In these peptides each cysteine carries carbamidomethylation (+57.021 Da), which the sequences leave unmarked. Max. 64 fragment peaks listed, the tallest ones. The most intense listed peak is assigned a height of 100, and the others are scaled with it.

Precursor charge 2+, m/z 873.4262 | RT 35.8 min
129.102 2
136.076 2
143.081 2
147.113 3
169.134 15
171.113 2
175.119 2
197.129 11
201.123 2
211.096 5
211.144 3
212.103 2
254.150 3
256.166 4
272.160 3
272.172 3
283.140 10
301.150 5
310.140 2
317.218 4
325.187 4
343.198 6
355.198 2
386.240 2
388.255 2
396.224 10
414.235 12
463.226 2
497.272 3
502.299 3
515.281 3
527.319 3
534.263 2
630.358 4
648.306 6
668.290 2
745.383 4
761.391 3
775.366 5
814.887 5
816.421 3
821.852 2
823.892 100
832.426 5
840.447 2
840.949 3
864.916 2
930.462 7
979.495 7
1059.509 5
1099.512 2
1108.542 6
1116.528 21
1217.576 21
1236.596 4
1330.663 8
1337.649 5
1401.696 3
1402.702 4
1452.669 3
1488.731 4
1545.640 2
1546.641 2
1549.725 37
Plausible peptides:
1. VPPDTQEFAINASNSR	99%
Theoretical neutral mass: 1744.8380 Da; Precursor error: -0.1 ppm; Share of listed intensity explained: 53%; Cleavages seen: 13 of 15; From protein: Fructose-1,6-bisphosphatase class 1 3 (fbp3, P19912); Taxon: Cupriavidus necator; Neutral mass: 1744.838 Da
Fragment annotation:
  169.134 a2
  175.119 y1
  197.129 b2
  310.140 int. PPD
  463.226 y4
  534.263 y5
  648.306 y6
  668.290 int. PPDTQE
  761.391 y7
  775.366 y14++
  814.887 y15-H2O++
  823.892 y15++
  832.426 y8
  864.916 precursor-NH3++
  979.495 y9
  1108.542 y10
  1236.596 y11
  1337.649 y12
  1452.669 y13
  1549.725 y14

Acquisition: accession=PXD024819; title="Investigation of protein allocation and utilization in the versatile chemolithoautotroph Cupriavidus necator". The biological material was derived from Cupriavidus necator H16. Experimental condition: strain: H16 (DSM 428); genome: GCA_000009285.2; material: whole cells; setting: chemostat steady state; medium: minimal medium, ammonium limitation (fructose carbon source); dilution rate: 0.20 per hour. The peptides result from digestion with trypsin. The peptide ions were fragmented by HCD; the mass spectrometer was Q Exactive HF.